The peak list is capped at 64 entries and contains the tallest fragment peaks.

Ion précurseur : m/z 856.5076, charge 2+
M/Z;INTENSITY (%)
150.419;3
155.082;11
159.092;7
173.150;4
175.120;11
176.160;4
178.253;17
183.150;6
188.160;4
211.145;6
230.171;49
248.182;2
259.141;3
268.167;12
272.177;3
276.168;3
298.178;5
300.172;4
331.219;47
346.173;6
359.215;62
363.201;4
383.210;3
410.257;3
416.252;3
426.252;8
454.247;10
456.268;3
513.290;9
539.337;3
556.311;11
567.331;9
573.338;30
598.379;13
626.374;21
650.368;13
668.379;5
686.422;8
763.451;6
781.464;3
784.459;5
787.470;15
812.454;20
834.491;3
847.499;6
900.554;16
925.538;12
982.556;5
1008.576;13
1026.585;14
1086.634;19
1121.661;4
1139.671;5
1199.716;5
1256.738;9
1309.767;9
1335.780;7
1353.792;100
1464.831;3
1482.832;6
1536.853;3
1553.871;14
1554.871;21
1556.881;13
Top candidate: (+229.16)-EPGLWLTIPLSTR
Conf.: confident, 99%
Lower-ranked matches: none close
Formula: C77[13C]4H131N18[15N]O21 | Monoisotopic mass: 1710.9871 Da | Share of listed intensity explained: 80% | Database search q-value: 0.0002 | Measured neutral mass: 1711.001 Da | Order taken from the database: P9-L10
Peaks accounted for: 155.082 internal-PG | 159.092 imm W | 175.120 y1 | 183.150 internal-IP-CO | 211.145 internal-IP | 230.171 intact tag | 259.141 y2-NH3 | 268.167 internal-PGL | 272.177 internal-LW-CO | 276.168 y2 | 298.178 internal-PLS | 300.172 internal-LW | 331.219 a1 | 346.173 y3-NH3 | 359.215 b1 | 363.201 y3 | 454.247 internal-PGLW | 456.268 b2 | 513.290 b3 | 556.311 y5-NH3 | 567.331 internal-PGLWL | 573.338 y5 | 598.379 a4 | 626.374 b4 | 668.379 internal-PGLWLT | 686.422 y6 | 784.459 a5 | 787.470 y7 | 812.454 b5 | 847.499 parent-H2O^2 | 900.554 y8 | 925.538 b6 | 1008.576 b7-H2O | 1026.585 b7 | 1086.634 y9 | 1121.661 b8-H2O | 1139.671 b8 | 1199.716 y10 | 1256.738 y11 | 1335.780 y12-H2O | 1353.792 y12

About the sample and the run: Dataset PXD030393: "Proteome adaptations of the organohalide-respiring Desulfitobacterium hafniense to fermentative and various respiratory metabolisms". Organism: Desulfitobacterium hafniense DCB-2. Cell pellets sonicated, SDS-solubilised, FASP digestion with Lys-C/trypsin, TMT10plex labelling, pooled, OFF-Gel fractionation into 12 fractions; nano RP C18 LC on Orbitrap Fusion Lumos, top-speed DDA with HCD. Sample details: strain: DCB-2; material: cells; extract: OFF-Gel peptide fraction; fraction: 07. Digestion was done with trypsin. Fragmentation was carried out by HCD, with Orbitrap Fusion Lumos as the instrument.